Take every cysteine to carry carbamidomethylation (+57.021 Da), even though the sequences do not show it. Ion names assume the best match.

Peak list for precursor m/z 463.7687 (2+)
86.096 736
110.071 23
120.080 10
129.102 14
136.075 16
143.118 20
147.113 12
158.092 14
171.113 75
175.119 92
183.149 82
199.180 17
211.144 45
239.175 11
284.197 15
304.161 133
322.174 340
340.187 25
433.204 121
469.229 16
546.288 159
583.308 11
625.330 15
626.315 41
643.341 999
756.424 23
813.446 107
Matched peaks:
175.119 y1
304.161 y2
433.204 y3
546.288 y4
643.341 y5
322.174 y5^2
756.424 y6
813.446 y7
171.113 b2
284.197 b3
158.092 y1-NH3
625.330 y5-H2O
626.315 y5-NH3
143.118 a2
183.149 int IP-CO
211.144 int IP
340.187 int PLE
469.229 int PLEE
86.096 immonium L/I
Ranking: {"LGIPLEER": "99%"}
Mods: none
Chemical formula: C41H71N11O13
Calculated monoisotopic mass: 925.5233 Da
Share of listed intensity explained: 96%
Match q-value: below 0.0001
Measured neutral mass: 925.523 Da
Residues the ladder does not order: none

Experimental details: Source organism: Prevotella intermedia ATCC 25611 = DSM 20706. Enzyme used for proteolysis: trypsin. The mass spectrometer used for acquisition was Orbitrap Fusion Lumos.